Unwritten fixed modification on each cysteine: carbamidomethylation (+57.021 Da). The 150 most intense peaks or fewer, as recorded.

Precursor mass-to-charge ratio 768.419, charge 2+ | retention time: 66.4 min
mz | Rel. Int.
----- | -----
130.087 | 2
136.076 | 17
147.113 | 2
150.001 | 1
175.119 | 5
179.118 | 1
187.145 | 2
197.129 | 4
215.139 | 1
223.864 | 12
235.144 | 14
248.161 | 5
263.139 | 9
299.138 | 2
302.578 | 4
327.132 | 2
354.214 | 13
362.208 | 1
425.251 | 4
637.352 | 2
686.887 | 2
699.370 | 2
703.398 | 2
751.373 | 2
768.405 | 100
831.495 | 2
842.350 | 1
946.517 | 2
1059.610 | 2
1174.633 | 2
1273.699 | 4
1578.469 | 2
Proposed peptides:
1) YVVDIDKNIDITK 0.99
Mods: none; Theoretical neutral mass: 1534.8243 Da; Share of listed intensity explained: 33%; Bonds covered: 9 of 12; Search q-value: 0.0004; Source protein: 26S protease regulatory subunit 8 (KK1_000035, A0A151SGB8); Residues: 105-117; Measured neutral mass: 1534.823 Da; Residues whose order the peaks leave open: N8-I11
Peaks accounted for:
m/z 130.087: y1-NH3
m/z 136.076: immonium Y
m/z 147.113: y1
m/z 187.145: int(IT-CO)
m/z 197.129: int(IT-H2O)
m/z 215.139: int(IT)
m/z 235.144: a2
m/z 248.161: y2
m/z 263.139: b2
m/z 362.208: b3
m/z 637.352: y11^2
m/z 686.887: y12^2
m/z 703.398: y6
m/z 831.495: y7
m/z 946.517: y8
m/z 1059.610: y9
m/z 1174.633: y10
m/z 1273.699: y11

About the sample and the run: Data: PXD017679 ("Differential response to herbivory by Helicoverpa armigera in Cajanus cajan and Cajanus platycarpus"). Sample species: Cajanus cajan. Sample conditions: material: leaf. Digestion of the proteins employed trypsin. Spectra were acquired on Q Exactive HF.